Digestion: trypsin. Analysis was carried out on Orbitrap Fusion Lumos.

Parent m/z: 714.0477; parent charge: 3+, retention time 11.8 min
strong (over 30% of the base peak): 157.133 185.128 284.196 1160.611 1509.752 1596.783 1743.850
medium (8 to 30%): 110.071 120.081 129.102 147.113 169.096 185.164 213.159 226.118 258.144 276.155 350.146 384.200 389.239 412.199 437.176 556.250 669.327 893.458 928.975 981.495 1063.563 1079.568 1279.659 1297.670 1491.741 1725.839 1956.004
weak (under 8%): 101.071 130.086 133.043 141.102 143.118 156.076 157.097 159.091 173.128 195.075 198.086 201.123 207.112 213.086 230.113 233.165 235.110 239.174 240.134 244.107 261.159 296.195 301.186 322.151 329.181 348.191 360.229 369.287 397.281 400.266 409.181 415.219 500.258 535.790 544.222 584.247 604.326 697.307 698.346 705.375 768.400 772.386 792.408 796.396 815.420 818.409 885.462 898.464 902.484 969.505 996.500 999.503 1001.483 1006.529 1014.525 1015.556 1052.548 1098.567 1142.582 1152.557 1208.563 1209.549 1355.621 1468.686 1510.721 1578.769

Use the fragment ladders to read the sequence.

The precursor appears at m/z 714.0477 with charge 3+; its neutral mass is 2139.121 Da.

The y series goes from the C-terminus, and its starting value is water plus a proton (19.018):
y1 147.113: +128.095 = K
y2 276.155: +129.042 = E
y3 389.239: +113.084 = L/I
y5 604.326: +215.087 = a gap consistent with N + T, or Q + S
y6 705.375: +101.049 = T
y7 792.408: +87.033 = S
y8 893.458: +101.050 = T
y10 1063.563: +170.105 = a gap consistent with A + V, or G + L/I
y11 1160.611: +97.048 = P
y12 1297.670: +137.059 = H
y14 1509.752: +212.082 = a gap consistent with D + P
y15 1596.783: +87.031 = S
y16 1743.850: +147.067 = F
y18 1956.004: +212.154 = a gap consistent with L/I + V
The whole peptide (MH+) lies 184.12 above the last y ion, matching a gap consistent with A + L/I

We read the b series from the N-terminus, starting from a proton (1.007):
b2 185.128: +184.121 = a gap consistent with A + L/I
b3 284.196: +99.068 = V
b4 397.281: +113.085 = L/I

That gives [184.121 Da]VLFS[212.082 Da]HP[170.105 Da]TST[215.087 Da]LEK; these steps do not settle the rest. I and L are not distinguished.

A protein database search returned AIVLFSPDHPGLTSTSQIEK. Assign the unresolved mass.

AI weighs 184.121, for the gap of 184.121.
PD weighs 212.080, for the gap of 212.082.
GL weighs 170.106, for the gap of 170.105.
SQ weighs 215.091, for the gap of 215.087.
The peptide's calculated mass is 2139.121 Da.

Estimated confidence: high
Assignments:
| m/z | ion |
|---|---|
| 101.071 | imm Q |
| 110.071 | imm H |
| 120.081 | imm F |
| 129.102 | y1-18 |
| 130.086 | y1-17 |
| 147.113 | y1 |
| 157.133 | a2 |
| 185.128 | b2 |
| 185.164 | internal IV-28 |
| 207.112 | internal FS-28 |
| 213.086 | internal PD |
| 213.159 | internal IV |
| 233.165 | internal LF-28 |
| 235.110 | internal FS |
| 258.144 | y2-18 |
| 261.159 | internal LF |
| 276.155 | y2 |
| 284.196 | b3 |
| 329.181 | internal SQI |
| 348.191 | internal LFS |
| 350.146 | internal PDH |
| 360.229 | internal VLF |
| 369.287 | a4 |
| 389.239 | y3 |
| 397.281 | b4 |
| 437.176 | internal SPDH |
| 604.326 | y5 |
| 698.346 | y13-17^2+ |
| 705.375 | y6 |
| 792.408 | y7 |
| 893.458 | y8 |
| 928.975 | y17^2+ |
| 969.505 | y18-18^2+ |
| 1063.563 | y10 |
| 1160.611 | y11 |
| 1279.659 | y12-18 |
| 1297.670 | y12 |
| 1491.741 | y14-18 |
| 1509.752 | y14 |
| 1578.769 | y15-18 |
| 1596.783 | y15 |
| 1725.839 | y16-18 |
| 1743.850 | y16 |
| 1956.004 | y18 |